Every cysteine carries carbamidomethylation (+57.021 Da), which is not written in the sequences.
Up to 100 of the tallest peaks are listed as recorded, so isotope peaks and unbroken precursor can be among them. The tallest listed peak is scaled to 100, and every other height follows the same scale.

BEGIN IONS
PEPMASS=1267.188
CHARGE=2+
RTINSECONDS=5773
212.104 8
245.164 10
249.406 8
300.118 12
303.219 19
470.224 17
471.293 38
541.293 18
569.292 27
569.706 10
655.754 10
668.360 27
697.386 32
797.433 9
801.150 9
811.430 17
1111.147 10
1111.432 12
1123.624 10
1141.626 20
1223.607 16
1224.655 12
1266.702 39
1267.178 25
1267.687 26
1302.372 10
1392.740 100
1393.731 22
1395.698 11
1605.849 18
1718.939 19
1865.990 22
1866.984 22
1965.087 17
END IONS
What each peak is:
212.104 internal NP
300.118 b3
470.224 b5
471.293 y4
541.293 a6
569.292 b6
668.360 b7
697.386 y6
811.430 y7
1123.624 b11-H2O
1141.626 b11
1267.178 parent++
1267.687 parent++ 13C
1392.740 y12
1605.849 y14
1718.939 y15
1865.990 y16
1866.984 y16 13C
1965.087 y17
First choice: SPDLGVVFLNVPENLKNPEPNIK - strong
Formula: C115H185N29O35; Monoisotopic mass: 2532.3588 Da; Matched intensity: 70%; Backbone bonds with an ion: 10 of 22; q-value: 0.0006; Protein: Microtubule-associated protein 1B (MAP1B, P46821); Protein positions: 351-373; Taxon: Homo sapiens; Observed mass: 2532.361 Da; Residues whose order the peaks leave open: S1-D3, L4-G5, N10-V11, P12-K16, P18-E19, P20-K23

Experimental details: Origin (species): Homo sapiens. Experimental condition: material: medulla oblongata; clinical group: normal. Protease for the digest: trypsin. The instrument was Q Exactive HF, and the fragmentation method was HCD.